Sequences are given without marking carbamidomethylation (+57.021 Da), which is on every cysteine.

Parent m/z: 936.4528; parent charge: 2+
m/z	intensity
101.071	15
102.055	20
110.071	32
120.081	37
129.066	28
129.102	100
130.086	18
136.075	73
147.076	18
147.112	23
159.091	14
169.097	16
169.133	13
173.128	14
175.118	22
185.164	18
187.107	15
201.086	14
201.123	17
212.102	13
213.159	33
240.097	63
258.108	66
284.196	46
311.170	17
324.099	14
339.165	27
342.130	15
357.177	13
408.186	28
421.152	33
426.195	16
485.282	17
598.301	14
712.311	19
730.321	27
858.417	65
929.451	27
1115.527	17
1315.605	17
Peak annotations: 129.102: y1-H2O+; 136.075: Y immonium; 258.108: b2+; 858.417: y6+; 240.097: b2-H2O+; 421.152: internal PYC; 339.165: b3-H2O+; 929.451: y7+; 147.112: y1+; 102.055: a1+; 712.311: internal PYCYK; 130.086: y1-NH3+; 201.123: internal SL; 1315.605: y10+; 1115.527: y8+; 169.097: internal AP; 426.195: b4-H2O+; 187.107: internal VS; 101.071: Q immonium; 324.099: internal YC; 173.128: internal SL-CO; 201.086: internal AE; 598.301: y4+; 159.091: W immonium; 357.177: b3+
Candidate sequences: {"EQVSLAEWAPYCYKK": "99%"}
PTMs: only the fixed ones
Monoisotopic mass: 1870.8924 Da
Matched intensity: 67%
Bonds covered: 8 of 14
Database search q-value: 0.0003
Precursor neutral mass: 1870.891 Da
Order taken from the database: E1-Q2, S4-L5, A6-E7, P10-Y11, C12-K14

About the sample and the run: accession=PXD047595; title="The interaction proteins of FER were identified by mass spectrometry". Biological source: Arabidopsis thaliana. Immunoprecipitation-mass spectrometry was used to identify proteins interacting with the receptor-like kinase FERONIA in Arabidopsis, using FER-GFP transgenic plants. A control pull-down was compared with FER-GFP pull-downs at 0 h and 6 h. Sample details: genotype: FER-GFP transgenic; treatment: FER-GFP pull-down. The digesting enzyme was trypsin. Precursors were fragmented using HCD; instrument: Q Exactive Plus.